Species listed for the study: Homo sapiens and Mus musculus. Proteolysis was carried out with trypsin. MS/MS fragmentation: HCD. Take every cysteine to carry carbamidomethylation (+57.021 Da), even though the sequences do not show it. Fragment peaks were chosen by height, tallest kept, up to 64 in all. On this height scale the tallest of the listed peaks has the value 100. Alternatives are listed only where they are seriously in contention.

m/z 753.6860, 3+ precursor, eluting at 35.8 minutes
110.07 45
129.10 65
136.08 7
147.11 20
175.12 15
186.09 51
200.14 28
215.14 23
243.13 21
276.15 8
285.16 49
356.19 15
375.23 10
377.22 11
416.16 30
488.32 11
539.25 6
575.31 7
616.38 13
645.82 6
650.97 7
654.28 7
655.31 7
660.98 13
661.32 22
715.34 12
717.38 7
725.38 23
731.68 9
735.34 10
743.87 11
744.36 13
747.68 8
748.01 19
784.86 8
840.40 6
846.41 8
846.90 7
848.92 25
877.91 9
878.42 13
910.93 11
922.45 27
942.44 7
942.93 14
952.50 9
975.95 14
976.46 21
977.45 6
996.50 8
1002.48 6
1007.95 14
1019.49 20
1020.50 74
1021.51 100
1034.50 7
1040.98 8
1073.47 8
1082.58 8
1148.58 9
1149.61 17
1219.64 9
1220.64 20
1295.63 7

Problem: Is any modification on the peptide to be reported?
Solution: No modifications to list.

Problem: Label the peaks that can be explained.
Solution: immonium H 110.07, immonium Y 136.08, y1 175.12, y3 375.23, y6++ 377.22, b3 416.16, y4 488.32, y5 616.38, y16+++ 660.98, y16+++ iso1 661.32, precursor-H2O+++ 747.68, precursor-NH3+++ 748.01, y13++ 784.86, y14-NH3++ 840.40, y14++ 848.92, y15++ 922.45

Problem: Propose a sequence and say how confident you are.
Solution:
1) DYHFKVDNDENEHQLSLR | 99%